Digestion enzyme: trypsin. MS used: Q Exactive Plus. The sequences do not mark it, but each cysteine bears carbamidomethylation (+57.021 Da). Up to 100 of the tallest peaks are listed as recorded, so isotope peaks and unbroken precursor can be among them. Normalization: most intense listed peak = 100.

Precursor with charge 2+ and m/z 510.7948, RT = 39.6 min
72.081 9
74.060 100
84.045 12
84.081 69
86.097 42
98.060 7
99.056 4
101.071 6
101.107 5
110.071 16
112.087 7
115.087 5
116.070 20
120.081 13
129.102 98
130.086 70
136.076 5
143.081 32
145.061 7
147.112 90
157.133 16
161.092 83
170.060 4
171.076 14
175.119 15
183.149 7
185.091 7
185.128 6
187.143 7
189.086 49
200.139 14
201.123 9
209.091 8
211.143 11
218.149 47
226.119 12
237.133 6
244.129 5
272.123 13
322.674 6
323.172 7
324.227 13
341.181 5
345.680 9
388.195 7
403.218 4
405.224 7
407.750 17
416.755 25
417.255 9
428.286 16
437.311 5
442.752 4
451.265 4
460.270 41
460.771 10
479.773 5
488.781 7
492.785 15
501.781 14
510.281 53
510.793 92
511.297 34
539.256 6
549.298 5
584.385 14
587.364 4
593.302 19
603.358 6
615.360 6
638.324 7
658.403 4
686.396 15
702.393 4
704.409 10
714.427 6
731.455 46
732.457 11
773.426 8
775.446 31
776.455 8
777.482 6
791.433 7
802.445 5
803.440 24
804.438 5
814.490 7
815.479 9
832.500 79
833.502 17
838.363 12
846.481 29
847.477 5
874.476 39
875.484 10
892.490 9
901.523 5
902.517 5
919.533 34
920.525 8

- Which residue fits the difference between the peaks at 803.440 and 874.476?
  The spacing comes out at 71.036. That corresponds to alanine (A), residue mass 71.037.

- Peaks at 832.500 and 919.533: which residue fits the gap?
  The distance between the peaks is 87.033, which fits the residue mass of serine (S), 87.032.

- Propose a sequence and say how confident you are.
  TSTFRPIAK
Certainty: 0.99
Next best: none

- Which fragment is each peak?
  74.060 [a1], 84.081 [immonium K-NH3], 86.097 [immonium L/I], 101.107 [immonium K], 112.087 [immonium R-NH3], 120.081 [immonium F], 129.102 [y1-H2O], 130.086 [y1-NH3], 147.112 [y1], 157.133 [internal IA-CO], 161.092 [a2], 171.076 [b2-H2O], 183.149 [internal PI-CO], 185.128 [internal IA], 189.086 [b2], 200.139 [y2-H2O], 201.123 [y2-NH3], 211.143 [internal PI], 218.149 [y2], 272.123 [b3-H2O], 345.680 [b6(2+)], 405.224 [internal TFR], 407.750 [y7-H2O(2+)], 416.755 [y7(2+)], 417.255 [y7(2+) M+1], 428.286 [y4], 451.265 [y8-H2O(2+)], 460.270 [y8(2+)], 460.771 [y8(2+) M+1], 510.793 [p(2+)], 511.297 [p(2+) M+1], 584.385 [y5], 593.302 [b5], 714.427 [y6-NH3], 731.455 [y6], 732.457 [y6 M+1], 775.446 [a7], 776.455 [a7 M+1], 803.440 [b7], 804.438 [b7 M+1], 814.490 [y7-H2O], 815.479 [y7-NH3], 832.500 [y7], 833.502 [y7 M+1], 846.481 [a8], 874.476 [b8], 875.484 [b8 M+1], 901.523 [y8-H2O], 919.533 [y8]

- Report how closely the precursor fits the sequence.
  Calculated m/z 510.7955 implies an error of -1.3 ppm.

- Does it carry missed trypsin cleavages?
  Missed cleavages: none.

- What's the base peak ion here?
  The ion a1 accounts for m/z 74.060: the first residue (T), charge 1+, minus CO.

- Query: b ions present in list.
  b2, b5, b6, b7 and b8.